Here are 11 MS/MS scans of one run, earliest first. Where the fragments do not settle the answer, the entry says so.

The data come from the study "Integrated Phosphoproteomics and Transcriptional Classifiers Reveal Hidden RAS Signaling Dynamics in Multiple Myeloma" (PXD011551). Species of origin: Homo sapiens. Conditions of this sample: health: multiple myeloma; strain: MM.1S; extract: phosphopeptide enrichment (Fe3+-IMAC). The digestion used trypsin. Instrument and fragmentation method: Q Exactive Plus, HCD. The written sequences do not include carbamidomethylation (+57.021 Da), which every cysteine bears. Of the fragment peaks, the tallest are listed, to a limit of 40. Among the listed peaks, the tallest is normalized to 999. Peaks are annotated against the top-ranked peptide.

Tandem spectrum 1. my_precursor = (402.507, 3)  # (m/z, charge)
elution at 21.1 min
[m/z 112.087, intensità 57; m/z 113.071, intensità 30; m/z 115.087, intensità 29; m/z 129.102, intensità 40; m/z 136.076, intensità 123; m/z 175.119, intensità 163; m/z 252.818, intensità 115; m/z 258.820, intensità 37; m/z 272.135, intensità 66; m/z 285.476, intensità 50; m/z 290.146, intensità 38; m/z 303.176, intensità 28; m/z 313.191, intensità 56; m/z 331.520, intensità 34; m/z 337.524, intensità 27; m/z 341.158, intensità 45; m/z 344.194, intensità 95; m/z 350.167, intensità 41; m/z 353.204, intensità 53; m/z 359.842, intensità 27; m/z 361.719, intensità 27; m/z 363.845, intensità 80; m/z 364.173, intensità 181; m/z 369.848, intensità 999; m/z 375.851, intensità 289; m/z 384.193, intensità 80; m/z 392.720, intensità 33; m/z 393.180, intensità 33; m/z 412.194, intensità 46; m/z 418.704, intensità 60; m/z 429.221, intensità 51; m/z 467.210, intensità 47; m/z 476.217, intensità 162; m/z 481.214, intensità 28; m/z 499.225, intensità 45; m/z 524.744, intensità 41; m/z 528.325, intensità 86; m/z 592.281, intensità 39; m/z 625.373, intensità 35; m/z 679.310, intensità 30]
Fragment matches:
  112.087 imm R-NH3
  136.076 imm Y
  175.119 y1
  272.135 b2
  290.146 y2
  341.158 b3-H3PO4
  369.848 prec-H3PO4³⁺
  384.193 y6²⁺
  412.194 b4-H3PO4
  418.704 y7-H3PO4²⁺
  429.221 y3-NH3
  467.210 b8-H3PO4²⁺
  476.217 y8-H3PO4²⁺
  499.225 b5-H3PO4
  592.281 y4-NH3
  679.310 y5-NH3
Top hit: RDS(ph)ASYRDR [0.99]
Monoisotopic mass: 1204.4986 Da
Order not shown by the fragments: R1-D2, A4-R7

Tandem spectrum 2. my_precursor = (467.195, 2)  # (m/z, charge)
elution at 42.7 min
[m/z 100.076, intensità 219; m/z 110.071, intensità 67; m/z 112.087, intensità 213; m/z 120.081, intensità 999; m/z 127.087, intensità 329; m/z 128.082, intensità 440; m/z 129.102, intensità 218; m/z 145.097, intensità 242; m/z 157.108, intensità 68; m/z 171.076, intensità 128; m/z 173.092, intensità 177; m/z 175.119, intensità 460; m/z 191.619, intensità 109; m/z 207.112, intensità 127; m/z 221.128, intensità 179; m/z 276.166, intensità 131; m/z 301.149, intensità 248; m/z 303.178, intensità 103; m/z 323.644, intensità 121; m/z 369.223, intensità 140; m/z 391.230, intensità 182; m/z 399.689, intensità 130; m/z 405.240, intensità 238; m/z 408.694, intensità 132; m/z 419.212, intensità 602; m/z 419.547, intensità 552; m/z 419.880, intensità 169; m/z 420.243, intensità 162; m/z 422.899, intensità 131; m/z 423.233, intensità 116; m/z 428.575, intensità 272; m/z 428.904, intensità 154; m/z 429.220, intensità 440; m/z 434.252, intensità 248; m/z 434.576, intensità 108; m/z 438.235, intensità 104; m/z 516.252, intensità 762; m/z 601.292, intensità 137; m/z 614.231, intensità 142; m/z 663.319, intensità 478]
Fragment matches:
  112.087 imm R-NH3
  120.081 imm F
  145.097 a2
  157.108 y1-H2O
  173.092 b2
  175.119 y1
  303.178 y3
  429.220 y5-H3PO4
  516.252 y6-H3PO4
  614.231 y6
  663.319 y7-H3PO4
Top hit: ATFSGS(ph)AGR [0.85]; or ATFS(ph)GSAGR [0.15]
Monoisotopic mass: 932.3753 Da
Order not shown by the fragments: A1-T2, S4-S6, A7-G8

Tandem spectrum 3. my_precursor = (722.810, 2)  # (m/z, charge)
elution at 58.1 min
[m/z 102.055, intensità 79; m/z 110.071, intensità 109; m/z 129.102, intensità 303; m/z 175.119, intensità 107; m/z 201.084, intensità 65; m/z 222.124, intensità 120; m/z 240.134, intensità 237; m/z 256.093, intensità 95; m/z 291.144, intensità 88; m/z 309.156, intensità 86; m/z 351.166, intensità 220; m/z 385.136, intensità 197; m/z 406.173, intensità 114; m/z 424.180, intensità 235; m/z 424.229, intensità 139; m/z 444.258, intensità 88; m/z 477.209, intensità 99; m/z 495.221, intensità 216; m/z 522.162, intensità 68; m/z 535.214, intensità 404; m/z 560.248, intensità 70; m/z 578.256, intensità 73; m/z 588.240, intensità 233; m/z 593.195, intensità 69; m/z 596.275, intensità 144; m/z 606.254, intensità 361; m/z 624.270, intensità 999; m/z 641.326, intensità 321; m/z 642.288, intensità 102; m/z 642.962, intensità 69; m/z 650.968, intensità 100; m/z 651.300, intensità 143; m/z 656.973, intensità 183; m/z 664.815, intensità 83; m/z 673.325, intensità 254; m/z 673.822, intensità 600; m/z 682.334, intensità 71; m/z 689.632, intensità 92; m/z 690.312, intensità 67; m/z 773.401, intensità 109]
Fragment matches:
  175.119 y1
  444.258 y4
  673.822 prec-H3PO4²⁺
  773.401 y7-H3PO4
Top hit: KGSDDAPYS(ph)PTAR [0.80]; or KGS(ph)DDAPYSPTAR [0.05]

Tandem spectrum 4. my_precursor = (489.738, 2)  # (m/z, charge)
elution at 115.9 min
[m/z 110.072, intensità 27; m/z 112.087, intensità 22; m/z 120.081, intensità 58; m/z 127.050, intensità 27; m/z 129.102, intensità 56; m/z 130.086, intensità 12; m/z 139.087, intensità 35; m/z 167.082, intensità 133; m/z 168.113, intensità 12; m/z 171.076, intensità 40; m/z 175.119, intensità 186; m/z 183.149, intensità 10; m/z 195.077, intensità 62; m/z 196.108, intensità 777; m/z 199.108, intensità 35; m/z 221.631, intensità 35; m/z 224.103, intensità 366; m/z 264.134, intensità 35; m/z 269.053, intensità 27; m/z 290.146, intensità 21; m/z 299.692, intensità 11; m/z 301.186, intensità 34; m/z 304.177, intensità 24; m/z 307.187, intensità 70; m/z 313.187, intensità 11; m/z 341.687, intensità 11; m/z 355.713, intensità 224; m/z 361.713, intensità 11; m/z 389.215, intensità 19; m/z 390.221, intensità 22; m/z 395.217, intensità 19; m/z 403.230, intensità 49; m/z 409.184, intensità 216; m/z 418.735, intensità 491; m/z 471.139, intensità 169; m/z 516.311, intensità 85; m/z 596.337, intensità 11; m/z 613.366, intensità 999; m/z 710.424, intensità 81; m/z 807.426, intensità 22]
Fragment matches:
  112.087 imm R-NH3
  171.076 b2-H3PO4
  175.119 y1
  269.053 b2
  290.146 y2
  307.187 y5²⁺
  355.713 y6²⁺
  390.221 y7-H3PO4²⁺
  403.230 y3
  516.311 y4
  596.337 y5-NH3
  613.366 y5
  710.424 y6
Top hit: TS(ph)PPLLDR [0.95]; or T(ph)SPPLLDR [0.05]
Monoisotopic mass: 977.4583 Da
Order not shown by the fragments: T1-S2

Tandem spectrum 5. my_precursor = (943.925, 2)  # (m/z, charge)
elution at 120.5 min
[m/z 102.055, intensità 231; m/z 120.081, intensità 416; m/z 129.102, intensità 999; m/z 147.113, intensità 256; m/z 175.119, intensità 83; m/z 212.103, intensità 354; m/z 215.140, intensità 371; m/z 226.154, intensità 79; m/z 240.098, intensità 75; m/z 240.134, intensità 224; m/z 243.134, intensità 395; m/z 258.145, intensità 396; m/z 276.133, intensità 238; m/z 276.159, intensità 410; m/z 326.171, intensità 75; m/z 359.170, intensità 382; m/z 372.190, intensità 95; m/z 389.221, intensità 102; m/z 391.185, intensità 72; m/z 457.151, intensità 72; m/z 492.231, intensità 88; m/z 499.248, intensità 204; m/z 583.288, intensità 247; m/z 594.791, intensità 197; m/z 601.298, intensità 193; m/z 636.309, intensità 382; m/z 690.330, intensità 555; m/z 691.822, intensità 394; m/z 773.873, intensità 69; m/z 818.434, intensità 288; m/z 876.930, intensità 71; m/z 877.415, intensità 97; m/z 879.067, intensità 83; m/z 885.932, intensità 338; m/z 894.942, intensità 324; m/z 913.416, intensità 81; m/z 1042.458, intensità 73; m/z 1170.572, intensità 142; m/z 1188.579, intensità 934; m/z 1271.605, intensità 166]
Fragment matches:
  102.055 a1
  120.081 imm F
  129.102 y1-H2O
  147.113 y1
  215.140 a2
  226.154 KP internal
  243.134 b2
  258.145 y2-H2O
  276.133 FQ internal
  276.159 y2
  372.190 b3-H2O
  389.221 LFQ internal
  391.185 y3
  457.151 FQT(ph) internal
  492.231 y4
  499.248 PGTDK internal
  594.791 y11²⁺
  601.298 b5-H3PO4
  636.309 y12-H3PO4²⁺
  690.330 y6
  773.873 y14-H3PO4²⁺
  818.434 y7
  894.942 prec-H3PO4²⁺
  1170.572 y11-H2O
  1188.579 y11
  1271.605 y12-H3PO4
Top hit: ELFQT(ph)PGTDKPTTDEK [0.99]
Monoisotopic mass: 1885.8347 Da
Order not shown by the fragments: E1-L2, F3-T5, P6-D9, P11-T12

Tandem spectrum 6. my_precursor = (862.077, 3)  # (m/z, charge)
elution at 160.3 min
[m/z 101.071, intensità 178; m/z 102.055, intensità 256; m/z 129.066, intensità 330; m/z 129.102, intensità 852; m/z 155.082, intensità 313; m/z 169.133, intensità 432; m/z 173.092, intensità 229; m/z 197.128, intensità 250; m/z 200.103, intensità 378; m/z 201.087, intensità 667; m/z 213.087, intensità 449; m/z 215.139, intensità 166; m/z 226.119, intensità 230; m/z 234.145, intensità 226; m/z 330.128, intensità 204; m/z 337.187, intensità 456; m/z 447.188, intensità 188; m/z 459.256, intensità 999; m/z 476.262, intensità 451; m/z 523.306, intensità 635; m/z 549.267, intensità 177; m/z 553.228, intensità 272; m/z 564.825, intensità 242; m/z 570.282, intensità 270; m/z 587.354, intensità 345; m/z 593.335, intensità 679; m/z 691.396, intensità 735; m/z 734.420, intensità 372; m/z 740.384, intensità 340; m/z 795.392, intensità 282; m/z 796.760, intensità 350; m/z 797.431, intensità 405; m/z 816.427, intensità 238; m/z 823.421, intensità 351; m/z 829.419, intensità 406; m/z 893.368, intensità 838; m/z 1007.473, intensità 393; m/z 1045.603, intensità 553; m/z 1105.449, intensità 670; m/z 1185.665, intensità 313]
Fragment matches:
  101.071 imm Q
  129.102 y1-H2O
  169.133 PV-CO internal
  173.092 y3-NH3²⁺
  197.128 PV internal
  213.087 PD internal
  215.139 TI internal
  226.119 PQ internal
  234.145 y2
  447.188 b7²⁺
  459.256 y4
  523.306 y9²⁺
  553.228 b9²⁺
  564.825 y10-H3PO4²⁺
  570.282 b5-H3PO4
  587.354 y5
  593.335 y11-H3PO4²⁺
  691.396 y13-H3PO4²⁺
  734.420 y6
  740.384 y13²⁺
  795.392 b7-H3PO4
  797.431 y15-H3PO4²⁺
  829.419 prec-H3PO4³⁺
  893.368 b7
  1007.473 b9-H3PO4
  1045.603 y9
  1105.449 b9
  1185.665 y11-H3PO4
Top hit: IACRS(ph)PQPDPVGT(ph)PTIFKPQSK [0.90]
Monoisotopic mass: 2583.1958 Da
Order not shown by the fragments: I1-Q7, P8-D9, P10-T13, P14-I16, P19-Q20, S21-K22

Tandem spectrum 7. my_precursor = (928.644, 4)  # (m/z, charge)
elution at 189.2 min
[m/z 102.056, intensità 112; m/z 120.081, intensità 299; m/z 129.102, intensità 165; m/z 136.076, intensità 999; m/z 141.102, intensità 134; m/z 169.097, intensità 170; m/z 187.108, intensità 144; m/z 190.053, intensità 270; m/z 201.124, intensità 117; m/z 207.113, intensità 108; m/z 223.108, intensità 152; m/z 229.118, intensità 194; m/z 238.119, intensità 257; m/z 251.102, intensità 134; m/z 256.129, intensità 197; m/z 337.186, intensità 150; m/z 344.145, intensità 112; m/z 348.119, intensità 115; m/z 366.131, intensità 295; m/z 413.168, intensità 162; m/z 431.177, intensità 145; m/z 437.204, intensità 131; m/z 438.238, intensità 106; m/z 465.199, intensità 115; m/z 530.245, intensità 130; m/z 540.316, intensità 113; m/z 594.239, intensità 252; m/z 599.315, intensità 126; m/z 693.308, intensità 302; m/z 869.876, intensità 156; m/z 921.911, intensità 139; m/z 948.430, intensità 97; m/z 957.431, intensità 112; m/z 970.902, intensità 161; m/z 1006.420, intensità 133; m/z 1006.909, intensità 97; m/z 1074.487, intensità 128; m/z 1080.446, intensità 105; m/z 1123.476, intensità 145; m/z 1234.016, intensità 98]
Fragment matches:
  102.056 imm E
  120.081 imm F
  129.102 y1-H2O
  136.076 imm Y
  141.102 PA-CO internal
  169.097 PA internal
  187.108 SV internal
  201.124 VT internal
  223.108 a2
  229.118 VE internal
  238.119 PAS-H2O internal
  251.102 b2
  256.129 PAS internal
  344.145 DVE internal
  348.119 b3-H2O
  366.131 b3
  431.177 SDVE internal
  437.204 a4
  465.199 b4
  594.239 b5
  693.308 b6
  869.876 y15-H3PO4²⁺
  948.430 b9
  970.902 y17-H3PO4²⁺
  1006.420 y18-H3PO4²⁺
  1123.476 y20-H3PO4²⁺
Top hit: YSDVEVPASVTGYSFASDGDSGTCS(ph)PLRHS(ph)FQK [0.35]; or YSDVEVPASVTGYSFASDGDS(ph)GTCS(ph)PLRHSFQK [0.15]; or YSDVEVPASVTGYSFASDGDS(ph)GTCSPLRHS(ph)FQK [0.10]; or YSDVEVPASVTGYSFASDGDSGT(ph)CS(ph)PLRHSFQK [0.10]

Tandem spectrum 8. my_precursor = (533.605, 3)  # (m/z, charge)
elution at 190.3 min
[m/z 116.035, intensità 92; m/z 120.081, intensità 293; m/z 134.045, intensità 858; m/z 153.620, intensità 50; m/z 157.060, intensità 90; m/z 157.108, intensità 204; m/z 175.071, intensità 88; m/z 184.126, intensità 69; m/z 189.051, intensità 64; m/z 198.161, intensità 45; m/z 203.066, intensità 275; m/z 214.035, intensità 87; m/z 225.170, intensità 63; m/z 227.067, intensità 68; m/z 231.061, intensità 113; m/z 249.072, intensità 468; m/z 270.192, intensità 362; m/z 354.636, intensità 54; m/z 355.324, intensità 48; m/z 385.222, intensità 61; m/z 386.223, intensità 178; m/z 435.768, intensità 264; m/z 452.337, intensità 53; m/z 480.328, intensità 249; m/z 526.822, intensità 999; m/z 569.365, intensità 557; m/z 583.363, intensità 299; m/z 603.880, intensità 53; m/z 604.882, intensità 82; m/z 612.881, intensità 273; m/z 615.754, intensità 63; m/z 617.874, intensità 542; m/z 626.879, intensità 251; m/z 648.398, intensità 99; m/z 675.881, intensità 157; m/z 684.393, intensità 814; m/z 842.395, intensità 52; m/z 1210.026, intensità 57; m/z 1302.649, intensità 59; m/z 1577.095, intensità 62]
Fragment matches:
  116.035 y1-H2O
  120.081 imm F
  134.045 y1
  175.071 SD-CO internal
  184.126 b3²⁺
  203.066 SD internal
  231.061 y2-H2O
  249.072 y2
  270.192 b2
  435.768 b7²⁺
  452.337 a4
  480.328 b4
  526.822 b9-H3PO4²⁺
  583.363 b10-H3PO4²⁺
  626.879 b11-H3PO4²⁺
  684.393 b12-H3PO4²⁺
Top hit: RLPIFSRLS(ph)ISDD [0.95]
Monoisotopic mass: 1597.7865 Da
Order not shown by the fragments: R1-L2, F5-R7, L8-S11

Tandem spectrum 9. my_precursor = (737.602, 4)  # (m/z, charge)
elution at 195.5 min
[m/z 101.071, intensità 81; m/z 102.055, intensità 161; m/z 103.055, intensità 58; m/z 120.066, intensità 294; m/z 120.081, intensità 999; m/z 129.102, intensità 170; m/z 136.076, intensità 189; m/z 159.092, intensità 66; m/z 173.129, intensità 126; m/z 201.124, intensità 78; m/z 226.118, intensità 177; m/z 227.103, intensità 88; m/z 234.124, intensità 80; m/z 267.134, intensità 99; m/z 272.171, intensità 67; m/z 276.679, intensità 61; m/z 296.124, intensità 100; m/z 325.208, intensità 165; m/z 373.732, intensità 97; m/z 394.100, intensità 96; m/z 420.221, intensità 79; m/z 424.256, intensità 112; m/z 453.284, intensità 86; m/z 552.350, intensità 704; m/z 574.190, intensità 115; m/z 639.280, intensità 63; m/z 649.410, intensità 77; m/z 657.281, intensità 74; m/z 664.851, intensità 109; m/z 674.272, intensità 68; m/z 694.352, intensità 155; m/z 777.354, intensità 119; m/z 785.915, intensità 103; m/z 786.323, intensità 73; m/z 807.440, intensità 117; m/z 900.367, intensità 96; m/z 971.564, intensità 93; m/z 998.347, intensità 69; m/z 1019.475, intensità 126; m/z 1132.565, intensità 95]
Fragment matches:
  101.071 imm Q
  102.055 y1-H2O
  120.066 y1
  120.081 imm F
  136.076 imm Y
  226.118 PQ internal
  227.103 PE internal
  267.134 y2
  276.679 b5²⁺
  325.208 b6²⁺
  373.732 b7²⁺
  394.100 PES(ph) internal
  420.221 PPPQ internal
  424.256 PQVV internal
  453.284 b4
  552.350 b5
  649.410 b6
  664.851 b12²⁺
  785.915 b14²⁺
  971.564 b9
Top hit: KPQVVPPPQQNDLEIPES(ph)PTYENFT [0.70]; or KPQVVPPPQQNDLEIPESPTY(ph)ENFT [0.10]; or KPQVVPPPQQNDLEIPESPT(ph)YENFT [0.05]

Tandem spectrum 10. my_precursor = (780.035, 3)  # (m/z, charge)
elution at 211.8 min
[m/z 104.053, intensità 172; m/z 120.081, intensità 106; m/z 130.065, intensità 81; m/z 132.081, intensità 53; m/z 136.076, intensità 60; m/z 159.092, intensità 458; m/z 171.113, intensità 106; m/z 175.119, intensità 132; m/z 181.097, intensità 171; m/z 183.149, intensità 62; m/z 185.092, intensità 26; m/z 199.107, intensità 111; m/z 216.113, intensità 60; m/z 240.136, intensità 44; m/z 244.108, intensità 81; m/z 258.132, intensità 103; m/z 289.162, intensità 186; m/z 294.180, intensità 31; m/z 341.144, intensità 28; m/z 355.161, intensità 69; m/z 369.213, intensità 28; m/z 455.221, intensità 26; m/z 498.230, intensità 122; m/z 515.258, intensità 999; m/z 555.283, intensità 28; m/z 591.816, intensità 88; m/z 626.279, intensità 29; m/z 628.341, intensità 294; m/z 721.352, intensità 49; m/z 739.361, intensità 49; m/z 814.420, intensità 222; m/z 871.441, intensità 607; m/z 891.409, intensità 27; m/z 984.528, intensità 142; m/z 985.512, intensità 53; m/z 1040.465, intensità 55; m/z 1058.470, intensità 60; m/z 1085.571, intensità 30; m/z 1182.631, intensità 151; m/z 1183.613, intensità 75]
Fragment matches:
  104.053 imm M
  159.092 imm W
  171.113 LG internal
  175.119 y1
  181.097 PT-H2O internal
  185.092 PS internal
  199.107 PT internal
  216.113 GW-CO internal
  244.108 GW internal
  258.132 y4²⁺
  289.162 y2
  341.144 PEN internal
  355.161 b4-H3PO4
  369.213 PTLG internal
  498.230 y4-NH3
  515.258 y4
  591.816 y10²⁺
  626.279 b7-H3PO4
  628.341 y5
  739.361 b8-H3PO4
  814.420 y6
  871.441 y7
  984.528 y8
  1085.571 y9
  1182.631 y10
Top hit: GDLS(ph)PSSLTSMPTLGWLPENR [0.65]; or GDLSPSSLTS(ph)MPTLGWLPENR [0.10]; or GDLSPSS(ph)LTSMPTLGWLPENR [0.10]; or GDLSPS(ph)SLTSMPTLGWLPENR [0.05]

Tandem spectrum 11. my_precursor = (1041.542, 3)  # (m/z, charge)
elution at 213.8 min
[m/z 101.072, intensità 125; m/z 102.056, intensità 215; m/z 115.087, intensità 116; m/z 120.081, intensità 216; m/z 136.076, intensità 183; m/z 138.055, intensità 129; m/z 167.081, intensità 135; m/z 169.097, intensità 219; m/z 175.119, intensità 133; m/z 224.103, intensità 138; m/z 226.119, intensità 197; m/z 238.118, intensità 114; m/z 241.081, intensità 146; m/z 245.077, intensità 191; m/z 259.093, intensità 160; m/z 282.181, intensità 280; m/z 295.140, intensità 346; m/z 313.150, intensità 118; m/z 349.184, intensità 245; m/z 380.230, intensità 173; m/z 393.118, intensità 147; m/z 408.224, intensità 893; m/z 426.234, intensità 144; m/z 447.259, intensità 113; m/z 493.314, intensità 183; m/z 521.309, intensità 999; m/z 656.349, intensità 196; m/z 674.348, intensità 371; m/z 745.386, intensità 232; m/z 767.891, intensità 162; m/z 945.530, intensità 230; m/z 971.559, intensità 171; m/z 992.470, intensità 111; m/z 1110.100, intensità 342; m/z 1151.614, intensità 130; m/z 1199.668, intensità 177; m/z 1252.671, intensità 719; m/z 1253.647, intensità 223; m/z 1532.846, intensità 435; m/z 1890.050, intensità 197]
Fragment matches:
  120.081 imm F
  169.097 PA internal
  175.119 y1
  224.103 b3-H3PO4
  282.181 PAL internal
  295.140 b4-H3PO4
  349.184 y3
  393.118 b4
  408.224 b5-H3PO4
  521.309 b6-H3PO4
  674.348 y6
  745.386 y7
  945.530 y17²⁺
  971.559 y9
  1110.100 y20²⁺
  1151.614 y21-H2O²⁺
  1199.668 y11
  1252.671 y23²⁺
  1532.846 y14
  1890.050 y17
Top hit: GS(ph)PALLPSTPTMPLFPHVLDLLAPLDSSR [0.70]; or GSPALLPST(ph)PTMPLFPHVLDLLAPLDSSR [0.15]